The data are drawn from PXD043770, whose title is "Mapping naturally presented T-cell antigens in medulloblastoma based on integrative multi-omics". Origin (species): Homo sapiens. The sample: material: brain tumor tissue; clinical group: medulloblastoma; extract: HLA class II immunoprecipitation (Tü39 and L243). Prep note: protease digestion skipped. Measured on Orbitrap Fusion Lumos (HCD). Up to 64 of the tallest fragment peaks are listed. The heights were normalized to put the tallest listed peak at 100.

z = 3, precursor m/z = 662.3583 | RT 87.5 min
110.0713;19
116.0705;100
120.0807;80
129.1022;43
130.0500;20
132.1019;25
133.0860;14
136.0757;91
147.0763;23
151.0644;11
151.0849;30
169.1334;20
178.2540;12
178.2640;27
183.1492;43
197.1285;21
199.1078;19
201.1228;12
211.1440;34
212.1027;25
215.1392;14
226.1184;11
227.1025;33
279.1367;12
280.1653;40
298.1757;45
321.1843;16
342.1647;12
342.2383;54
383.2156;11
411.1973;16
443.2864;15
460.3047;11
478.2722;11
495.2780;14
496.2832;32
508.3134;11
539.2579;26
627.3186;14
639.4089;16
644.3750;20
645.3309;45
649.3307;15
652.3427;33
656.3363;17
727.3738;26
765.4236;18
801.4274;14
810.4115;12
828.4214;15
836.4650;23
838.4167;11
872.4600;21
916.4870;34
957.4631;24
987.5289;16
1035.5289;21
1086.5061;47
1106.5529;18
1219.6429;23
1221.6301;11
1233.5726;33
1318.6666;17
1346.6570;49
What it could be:
1) GERAELATEEFLPVTPIL (0.99)
PTMs: none; Theoretical neutral mass: 1984.0517 Da; Precursor mass error: +0.7 ppm; Share of listed intensity explained: 32%; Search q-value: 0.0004; Taxon: Homo sapiens; Measured neutral mass: 1984.053 Da; Stretches of unproven order: G1-L6, P13-V14, P16-I17
Peaks accounted for: 132.1019: y1 +L, 342.2383: y3 +PI, 443.2864: y4 +T, 639.4089: y6 +PV, 656.3363: b6, 727.3738: b7 +A, 828.4214: b8 +T, 957.4631: b9 +E, 1086.5061: b10 +E, 1233.5726: b11 +F, 1346.6570: b12 +L, 810.4115: b8-H2O, 1318.6666: a12, 280.1653: int(PVT-H2O), 298.1757: int(PVT), 508.3134: int(PVTPI), 120.0807: Imm-F